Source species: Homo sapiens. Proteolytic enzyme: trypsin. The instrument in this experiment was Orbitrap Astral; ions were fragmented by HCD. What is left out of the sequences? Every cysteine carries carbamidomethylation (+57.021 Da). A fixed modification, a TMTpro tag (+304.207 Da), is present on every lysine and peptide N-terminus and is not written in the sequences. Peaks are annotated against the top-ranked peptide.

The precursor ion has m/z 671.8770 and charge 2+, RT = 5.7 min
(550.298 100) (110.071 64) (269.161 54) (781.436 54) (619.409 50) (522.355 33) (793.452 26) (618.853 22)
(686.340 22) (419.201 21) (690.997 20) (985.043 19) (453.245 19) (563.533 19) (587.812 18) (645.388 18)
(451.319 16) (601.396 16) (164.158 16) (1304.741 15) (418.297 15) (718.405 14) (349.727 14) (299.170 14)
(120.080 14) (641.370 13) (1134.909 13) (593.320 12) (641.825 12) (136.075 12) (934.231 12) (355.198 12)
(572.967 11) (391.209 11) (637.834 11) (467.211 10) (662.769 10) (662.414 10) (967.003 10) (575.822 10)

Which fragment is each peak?
* 269.161 = y(2)
* 453.245 = y(4)
* 550.298 = y(5)
* 418.297 = b(1)
* 662.414 = b(3)
* 793.452 = b(4)
* 645.388 = b(3)-NH3
* 419.201 = int. PPSH
* 110.071 = H immonium

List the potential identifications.
LSR[Deamidated]MPPSHL
Confidence in the match: 90%
Other contenders: n/a

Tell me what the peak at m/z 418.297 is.
The ion b(1) gives the peak at m/z 418.297; it corresponds to the first residue (L), charge 1+.

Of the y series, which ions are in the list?
y2, y4 and y5.

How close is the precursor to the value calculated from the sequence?
Against the calculated m/z of 671.8772, the error is -0.4 ppm.

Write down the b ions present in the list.
b1, b3 and b4.